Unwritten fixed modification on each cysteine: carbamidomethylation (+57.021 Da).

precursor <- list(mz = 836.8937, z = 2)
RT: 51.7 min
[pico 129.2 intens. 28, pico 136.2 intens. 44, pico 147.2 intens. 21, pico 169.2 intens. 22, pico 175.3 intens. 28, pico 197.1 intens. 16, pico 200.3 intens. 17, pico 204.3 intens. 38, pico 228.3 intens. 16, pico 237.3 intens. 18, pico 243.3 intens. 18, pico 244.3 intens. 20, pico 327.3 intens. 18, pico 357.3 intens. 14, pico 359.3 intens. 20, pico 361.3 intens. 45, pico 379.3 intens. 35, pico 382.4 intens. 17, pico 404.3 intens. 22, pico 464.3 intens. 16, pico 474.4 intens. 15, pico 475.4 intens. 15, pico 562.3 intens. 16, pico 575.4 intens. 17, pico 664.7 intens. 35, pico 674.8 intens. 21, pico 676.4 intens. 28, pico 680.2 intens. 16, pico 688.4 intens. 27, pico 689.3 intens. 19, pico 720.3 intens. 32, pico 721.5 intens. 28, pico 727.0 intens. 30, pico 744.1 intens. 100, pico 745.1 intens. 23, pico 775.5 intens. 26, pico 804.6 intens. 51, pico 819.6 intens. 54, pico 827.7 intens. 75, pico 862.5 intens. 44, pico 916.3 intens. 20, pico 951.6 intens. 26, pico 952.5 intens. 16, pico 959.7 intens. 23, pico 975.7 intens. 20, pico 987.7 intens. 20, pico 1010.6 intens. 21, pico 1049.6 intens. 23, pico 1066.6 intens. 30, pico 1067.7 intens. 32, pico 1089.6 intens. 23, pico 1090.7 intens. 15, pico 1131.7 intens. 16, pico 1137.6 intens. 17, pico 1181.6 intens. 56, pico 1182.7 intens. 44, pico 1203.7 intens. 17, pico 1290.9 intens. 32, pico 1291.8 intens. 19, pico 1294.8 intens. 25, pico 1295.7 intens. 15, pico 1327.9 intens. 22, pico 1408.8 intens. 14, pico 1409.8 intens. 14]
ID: YTNLDDFQNSASLGK
Posterior probability: 0.99
Formula: C72H109N19O27 | Calculated monoisotopic mass: 1671.7740 Da | Explained intensity: 40% | Residues the ladder does not order: Y1-T2, S10-A11, S12-L13
Annotation:
[pico 129.2 intens. 28 y1-H2O, pico 136.2 intens. 44 none, pico 147.2 intens. 21 y1, pico 169.2 intens. 22 none, pico 175.3 intens. 28 none, pico 197.1 intens. 16 none, pico 200.3 intens. 17 none, pico 204.3 intens. 38 y2, pico 228.3 intens. 16 none, pico 237.3 intens. 18 a2, pico 243.3 intens. 18 none, pico 244.3 intens. 20 none, pico 327.3 intens. 18 none, pico 357.3 intens. 14 none, pico 359.3 intens. 20 none, pico 361.3 intens. 45 b3-H2O, pico 379.3 intens. 35 b3, pico 382.4 intens. 17 none, pico 404.3 intens. 22 y4, pico 464.3 intens. 16 a4, pico 474.4 intens. 15 b4-H2O, pico 475.4 intens. 15 y5 or b4-NH3, pico 562.3 intens. 16 y6, pico 575.4 intens. 17 none, pico 664.7 intens. 35 none, pico 674.8 intens. 21 none, pico 676.4 intens. 28 y7, pico 680.2 intens. 16 none, pico 688.4 intens. 27 none, pico 689.3 intens. 19 none, pico 720.3 intens. 32 none, pico 721.5 intens. 28 none, pico 727.0 intens. 30 none, pico 744.1 intens. 100 none, pico 745.1 intens. 23 none, pico 775.5 intens. 26 none, pico 804.6 intens. 51 y8, pico 819.6 intens. 54 none, pico 827.7 intens. 75 p-H2O++, pico 862.5 intens. 44 none, pico 916.3 intens. 20 none, pico 951.6 intens. 26 y9, pico 952.5 intens. 16 y9 isotope, pico 959.7 intens. 23 none, pico 975.7 intens. 20 none, pico 987.7 intens. 20 none, pico 1010.6 intens. 21 none, pico 1049.6 intens. 23 y10-NH3, pico 1066.6 intens. 30 y10, pico 1067.7 intens. 32 none, pico 1089.6 intens. 23 none, pico 1090.7 intens. 15 none, pico 1131.7 intens. 16 none, pico 1137.6 intens. 17 none, pico 1181.6 intens. 56 y11, pico 1182.7 intens. 44 y11 isotope, pico 1203.7 intens. 17 none, pico 1290.9 intens. 32 none, pico 1291.8 intens. 19 none, pico 1294.8 intens. 25 y12, pico 1295.7 intens. 15 y12 isotope, pico 1327.9 intens. 22 none, pico 1408.8 intens. 14 y13, pico 1409.8 intens. 14 y13 isotope]

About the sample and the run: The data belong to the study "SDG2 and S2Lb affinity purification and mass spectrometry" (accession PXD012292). Sample origin: Arabidopsis thaliana. Digestion: trypsin. Mass spectrometer used: Orbitrap Fusion. The fragment scans are low resolution (about ±0.5 m/z).